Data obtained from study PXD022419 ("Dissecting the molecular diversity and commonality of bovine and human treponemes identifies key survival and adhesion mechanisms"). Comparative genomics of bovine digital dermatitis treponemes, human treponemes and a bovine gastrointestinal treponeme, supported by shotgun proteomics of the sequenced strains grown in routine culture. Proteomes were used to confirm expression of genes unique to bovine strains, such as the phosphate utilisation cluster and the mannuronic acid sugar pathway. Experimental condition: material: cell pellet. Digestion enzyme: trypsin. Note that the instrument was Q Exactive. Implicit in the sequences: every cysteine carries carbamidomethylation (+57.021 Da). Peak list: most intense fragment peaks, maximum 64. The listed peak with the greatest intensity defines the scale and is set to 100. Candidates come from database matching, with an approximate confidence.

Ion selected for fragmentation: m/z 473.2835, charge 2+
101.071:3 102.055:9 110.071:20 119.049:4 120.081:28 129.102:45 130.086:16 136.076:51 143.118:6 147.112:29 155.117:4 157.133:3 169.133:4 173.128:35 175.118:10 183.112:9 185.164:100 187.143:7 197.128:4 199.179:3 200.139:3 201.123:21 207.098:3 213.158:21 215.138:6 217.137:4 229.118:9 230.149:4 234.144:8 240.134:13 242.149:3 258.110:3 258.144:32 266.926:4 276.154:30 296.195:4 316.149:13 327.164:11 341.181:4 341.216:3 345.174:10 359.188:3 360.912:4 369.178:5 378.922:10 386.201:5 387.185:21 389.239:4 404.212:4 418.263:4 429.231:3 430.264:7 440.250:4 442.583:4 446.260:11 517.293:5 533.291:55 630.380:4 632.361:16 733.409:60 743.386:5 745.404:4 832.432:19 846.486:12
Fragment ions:
m/z 147.112: y1 +K
m/z 276.154: y2 +E
m/z 389.239: y3 +I
m/z 446.260: y4 +G
m/z 533.291: y5 +S
m/z 632.361: y6 +V
m/z 733.409: y7 +T
m/z 846.486: y8 +L
m/z 213.158: b2 +VL
m/z 129.102: y1-H2O
m/z 130.086: y1-NH3
m/z 258.144: y2-H2O
m/z 429.231: y4-NH3
m/z 296.195: b3-H2O
m/z 185.164: a2
m/z 187.143: int. LT-CO
m/z 197.128: int. LT-H2O
m/z 215.138: int. LT
m/z 345.174: int. TVSG
m/z 387.185: int. SGIE
m/z 102.055: imm. E
Proposed sequence: VLTVSGIEK
Conf.: 0.99
PTMs: none
Chemical formula: C42H76N10O14
Theoretical neutral mass: 944.5542 Da
Error: -1.9 ppm
Matched intensity: 57%
Cleavages seen: 8 of 8
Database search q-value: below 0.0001
Source protein: Uncharacterized protein TP-0789 domain-containing protein (HMPREF9195_01901, A0AA87NQ09)
Observed mass: 944.552 Da
Order not fixed by the main ion series: none
Another precursor seems to contribute: ISDLLQEK, charge 2, m/z 473.27; its peaks: b2 201.123, b3 316.149, y3 404.212, y4 517.293, y5 630.380, y6 745.404